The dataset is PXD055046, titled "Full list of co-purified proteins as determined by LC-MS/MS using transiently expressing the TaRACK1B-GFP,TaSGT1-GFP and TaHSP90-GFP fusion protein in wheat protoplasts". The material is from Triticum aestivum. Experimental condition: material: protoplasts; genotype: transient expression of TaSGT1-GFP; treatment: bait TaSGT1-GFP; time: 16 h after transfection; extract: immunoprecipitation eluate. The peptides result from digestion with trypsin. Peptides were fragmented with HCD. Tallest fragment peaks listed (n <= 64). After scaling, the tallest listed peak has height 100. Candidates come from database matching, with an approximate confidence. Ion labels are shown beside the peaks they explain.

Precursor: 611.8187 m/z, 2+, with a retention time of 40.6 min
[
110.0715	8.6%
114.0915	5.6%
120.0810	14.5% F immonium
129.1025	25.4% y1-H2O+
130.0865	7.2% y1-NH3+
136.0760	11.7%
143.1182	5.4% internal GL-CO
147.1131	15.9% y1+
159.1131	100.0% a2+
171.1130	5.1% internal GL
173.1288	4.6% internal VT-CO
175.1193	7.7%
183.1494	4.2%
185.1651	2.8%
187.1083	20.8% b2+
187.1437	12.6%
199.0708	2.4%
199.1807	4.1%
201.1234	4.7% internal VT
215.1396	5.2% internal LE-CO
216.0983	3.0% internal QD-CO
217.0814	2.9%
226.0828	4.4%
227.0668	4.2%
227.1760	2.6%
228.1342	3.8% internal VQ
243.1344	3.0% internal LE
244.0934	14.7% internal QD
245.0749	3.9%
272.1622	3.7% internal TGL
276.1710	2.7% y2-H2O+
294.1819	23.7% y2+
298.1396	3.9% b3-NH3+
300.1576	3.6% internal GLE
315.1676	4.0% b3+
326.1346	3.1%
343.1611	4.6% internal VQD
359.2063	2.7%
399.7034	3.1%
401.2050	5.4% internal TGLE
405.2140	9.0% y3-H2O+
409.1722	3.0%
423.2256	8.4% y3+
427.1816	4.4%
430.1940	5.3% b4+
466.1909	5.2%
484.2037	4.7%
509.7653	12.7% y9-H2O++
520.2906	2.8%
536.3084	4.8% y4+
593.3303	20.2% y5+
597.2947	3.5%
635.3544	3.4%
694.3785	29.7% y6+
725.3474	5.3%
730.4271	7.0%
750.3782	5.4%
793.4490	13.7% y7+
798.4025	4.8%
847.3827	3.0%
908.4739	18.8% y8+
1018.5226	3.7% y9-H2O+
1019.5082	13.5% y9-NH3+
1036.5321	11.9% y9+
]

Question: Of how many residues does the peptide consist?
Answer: Length: 11 residues.

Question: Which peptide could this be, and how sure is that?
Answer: SVQDVTGLEFK, near certain, 99%

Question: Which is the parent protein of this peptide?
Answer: Apoptosis inhibitor 5 (LOC123144510, A0A3B6QGX7), residues 219 to 229 (not unique: other genes encoding it, 3).

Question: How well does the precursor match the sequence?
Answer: The theoretical m/z is 611.8193, which gives an error of -1.0 ppm.

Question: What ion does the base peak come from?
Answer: m/z 159.1131 = a2+; the first 2 residues (SV), charge 1+, minus CO.